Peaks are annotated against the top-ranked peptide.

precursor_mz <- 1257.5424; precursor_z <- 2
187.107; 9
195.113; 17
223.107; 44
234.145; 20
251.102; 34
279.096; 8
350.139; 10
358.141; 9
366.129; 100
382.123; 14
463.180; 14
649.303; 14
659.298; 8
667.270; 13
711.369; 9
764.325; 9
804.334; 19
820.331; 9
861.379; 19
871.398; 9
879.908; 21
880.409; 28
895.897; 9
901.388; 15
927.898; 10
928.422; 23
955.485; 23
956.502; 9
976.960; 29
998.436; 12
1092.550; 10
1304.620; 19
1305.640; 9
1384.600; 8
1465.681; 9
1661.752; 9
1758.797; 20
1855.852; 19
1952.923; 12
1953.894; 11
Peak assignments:
234.145  y2
711.369  y6
955.485  y8
1092.550  y9
1304.620  y11
Top candidate: SY[+79.9663]DVPPPPM[+15.9949]EPDHPFYSNISK with an M+1 precursor
Certainty: 20%
Alternatives: SYDVPPPPM[+15.9949]EPDHPFY[+79.9663]SNISK with an M+1 precursor (20%); S[+79.9663]YDVPPPPM[+15.9949]EPDHPFYSNISK with an M+1 precursor (15%)
Observed mass: 2513.070 Da (M+1 peak)

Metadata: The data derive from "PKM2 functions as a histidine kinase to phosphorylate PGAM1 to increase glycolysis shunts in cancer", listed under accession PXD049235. This sample is of Homo sapiens origin. Experimental condition: strain: A549; material: cells; extract: PGAM1 immunoprecipitate, in-gel digest. For digestion, trypsin was used. Recorded with HCD fragmentation (instrument: Q Exactive HF).